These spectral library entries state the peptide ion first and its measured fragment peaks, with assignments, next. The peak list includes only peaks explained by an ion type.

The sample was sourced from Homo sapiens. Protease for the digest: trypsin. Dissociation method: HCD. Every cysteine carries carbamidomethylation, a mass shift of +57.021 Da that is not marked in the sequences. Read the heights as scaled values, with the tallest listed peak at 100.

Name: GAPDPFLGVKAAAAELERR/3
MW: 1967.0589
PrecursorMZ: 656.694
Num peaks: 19
120.08 16 imm(F)
129.07 7 b2
175.12 5 y1
457.21 2 int(PDPF)
557.81 5 y10++
607.35 1 y11++
614.00 18 y17+++
626.85 2 y12-H2O++
635.86 9 y12++
692.40 18 y13++
765.93 13 y14++
805.45 5 y15-H2O++
814.46 100 y15++
871.98 15 y16++
920.50 20 y17++
921.01 25 y17++ 13C
986.52 21 y9
1114.61 9 y10
1270.70 7 y12
Reliability: 90%

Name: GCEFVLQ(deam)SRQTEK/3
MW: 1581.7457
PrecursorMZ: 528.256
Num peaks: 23
101.07 30 imm(Q)
102.06 24 imm(E)
120.08 40 imm(F)
129.10 58 y1-H2O
130.09 35 y1-NH3
147.11 73 y1
190.06 21 a2
218.06 58 b2
258.14 11 y2-H2O
276.16 10 y2
347.10 13 b3
374.70 17 y6++
376.19 12 int(EFV)
439.22 14 y7++
495.77 57 y8++
545.30 62 y9++
618.83 80 y10++
674.35 44 y11-H2O++
683.35 100 y11++
748.39 20 y6
877.44 24 y7
990.52 40 y8
1089.59 8 y9
Reliability: 98%

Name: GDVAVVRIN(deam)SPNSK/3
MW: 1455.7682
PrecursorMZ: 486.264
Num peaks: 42
129.10 23 y1-H2O
130.09 11 y1-NH3
143.12 33 int(VA-CO)
145.06 8 a2
147.11 22 y1
171.11 20 int(VA)
173.06 14 b2
187.11 8 int(DV-CO)
212.10 5 int(PN)
215.10 2 int(DV)
216.13 5 y2-H2O
234.14 17 y2
244.13 5 a3
254.11 3 b3-H2O
270.18 3 int(VAV)
272.12 23 b3
299.14 3 int(SPN)
315.17 3 a4
325.15 5 b4-H2O
343.16 8 b4
348.19 3 y3
355.24 3 int(VVR)
426.28 6 int(AVVR)
428.21 4 y4-NH3
442.23 2 b5
445.24 12 y4
458.75 5 y8++
480.26 3 prec-H2O+++
484.29 6 int(VRIN(deam))
499.77 4 y9-NH3++
508.28 35 y9++
514.26 3 y5-H2O
532.27 28 y5
548.81 5 y10-H2O++
557.81 63 y10++
584.33 6 y11-H2O++
584.82 8 y11-NH3++
593.33 100 y11++
634.36 3 y12-NH3++
642.87 13 y12++
647.30 5 y6
760.39 4 y7
Reliability: 99%